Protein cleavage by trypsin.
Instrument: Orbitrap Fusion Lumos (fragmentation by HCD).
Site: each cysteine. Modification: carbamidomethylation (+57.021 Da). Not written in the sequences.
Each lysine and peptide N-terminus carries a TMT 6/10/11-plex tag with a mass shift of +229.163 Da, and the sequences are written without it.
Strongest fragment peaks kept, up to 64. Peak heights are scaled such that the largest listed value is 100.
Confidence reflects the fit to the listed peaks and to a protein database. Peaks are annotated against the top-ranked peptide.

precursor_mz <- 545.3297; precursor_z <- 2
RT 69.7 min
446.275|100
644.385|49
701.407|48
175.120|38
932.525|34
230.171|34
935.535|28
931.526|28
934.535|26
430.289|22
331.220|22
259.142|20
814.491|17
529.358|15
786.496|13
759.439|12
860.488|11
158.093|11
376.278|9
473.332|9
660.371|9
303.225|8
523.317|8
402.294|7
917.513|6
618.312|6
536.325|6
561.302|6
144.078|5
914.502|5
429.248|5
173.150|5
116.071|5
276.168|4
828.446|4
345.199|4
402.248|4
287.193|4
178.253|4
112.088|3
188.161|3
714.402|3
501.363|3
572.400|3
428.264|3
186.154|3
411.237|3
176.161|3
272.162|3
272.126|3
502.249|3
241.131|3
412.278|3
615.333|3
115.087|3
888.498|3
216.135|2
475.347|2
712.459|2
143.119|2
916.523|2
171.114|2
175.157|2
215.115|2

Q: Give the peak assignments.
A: y1 +R (175.120), y2 +T (276.168), y4 +GL (446.275), y5 +D (561.302), y6 +V (660.371), y7 +V (759.439), b1 +T (331.220), b2 +V (430.289), b3 +V (529.358), b4 +D (644.385), b5 +G (701.407), b6 +L (814.491), y1-NH3 (158.093), y2-NH3 (259.142), y4-H2O (428.264), y4-NH3 (429.248), b2-H2O (412.278), a1 (303.225), a2 (402.294), a3 (501.363), a6 (786.496), prec-H2O 2+ (536.325), GL-CO internal (143.119), GL internal (171.114), VDG internal (272.126), GLT internal (272.162), R-NH3 immonium (112.088), intact tag (230.171)

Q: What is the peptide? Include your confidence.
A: TVVDGLTR
ID confidence: firm

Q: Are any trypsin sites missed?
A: Count: 0.

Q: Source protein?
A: Cell division protein (Dhaf_2994, B8FYU4), residues 169 to 176.